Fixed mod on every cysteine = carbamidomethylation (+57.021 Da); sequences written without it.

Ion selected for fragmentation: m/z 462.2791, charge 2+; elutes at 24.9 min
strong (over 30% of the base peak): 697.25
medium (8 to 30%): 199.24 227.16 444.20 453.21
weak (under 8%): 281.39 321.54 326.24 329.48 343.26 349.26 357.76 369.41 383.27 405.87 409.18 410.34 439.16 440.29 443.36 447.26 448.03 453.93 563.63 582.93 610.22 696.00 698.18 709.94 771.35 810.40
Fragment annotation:
697.25: y6
453.21: p-18^2
199.24: a2
227.16: b2
610.22: y5
810.40: y7
698.18: y6 iso1
Interpretation: IISSIEQK[Label:13C(6)], probability 99%
Intensity explained: 78%; Bond coverage: 3 of 7; Source protein: 14-3-3 protein epsilon (Ywhae, P62259); Protein positions: 62-69; Taxon: Mus musculus; Precursor neutral mass: 922.544 Da; Residues whose order the peaks leave open: S4-K8

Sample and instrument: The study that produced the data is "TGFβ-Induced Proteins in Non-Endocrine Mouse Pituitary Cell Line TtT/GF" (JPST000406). The biological material was derived from Mus musculus. The study asks which proteins are induced by TGFβ in the mouse pituitary cell line TtT/GF, which has folliculostellate and pericyte-like properties. SILAC was used: vehicle-treated cells in light medium were mixed with heavy-labelled cells treated with TGFβ or with the TGFβ receptor I inhibitor SB431542, in three experiments, with fractionated samples measured twice. Proteins were cut into peptides with trypsin. Instrument of acquisition: LTQ Orbitrap. MS2 resolution: low (0.5 m/z tolerance).